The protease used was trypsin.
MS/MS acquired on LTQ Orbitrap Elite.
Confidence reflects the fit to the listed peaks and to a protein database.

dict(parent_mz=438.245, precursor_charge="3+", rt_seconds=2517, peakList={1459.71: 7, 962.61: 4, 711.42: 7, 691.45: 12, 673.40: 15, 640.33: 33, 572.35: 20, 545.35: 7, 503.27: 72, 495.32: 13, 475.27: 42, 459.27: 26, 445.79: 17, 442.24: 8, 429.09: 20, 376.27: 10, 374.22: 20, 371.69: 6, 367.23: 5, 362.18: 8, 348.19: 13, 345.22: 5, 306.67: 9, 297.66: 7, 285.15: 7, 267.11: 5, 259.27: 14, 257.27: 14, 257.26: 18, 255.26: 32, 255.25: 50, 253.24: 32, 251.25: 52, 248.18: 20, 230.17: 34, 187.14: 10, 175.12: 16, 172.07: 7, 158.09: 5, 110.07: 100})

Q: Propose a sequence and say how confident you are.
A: (tmt)-GSEHTINGIR
Confidence in the match: 0.99

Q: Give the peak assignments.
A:
110.07  imm H
158.09  y1-NH3+
172.07  int. NG
175.12  y1+
230.17  tag ion
267.11  int. EH
285.15  int. ING
345.22  y3+
362.18  b5-H2O++
374.22  b2+
442.24  y4-NH3+
459.27  y4+
475.27  a3+
503.27  b3+
572.35  y5+
640.33  b4+
673.40  y6+

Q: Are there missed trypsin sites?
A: Missed sites: 0.

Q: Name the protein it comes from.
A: Carbonic anhydrase (A0A3Q2EHU9), residues 104 to 113.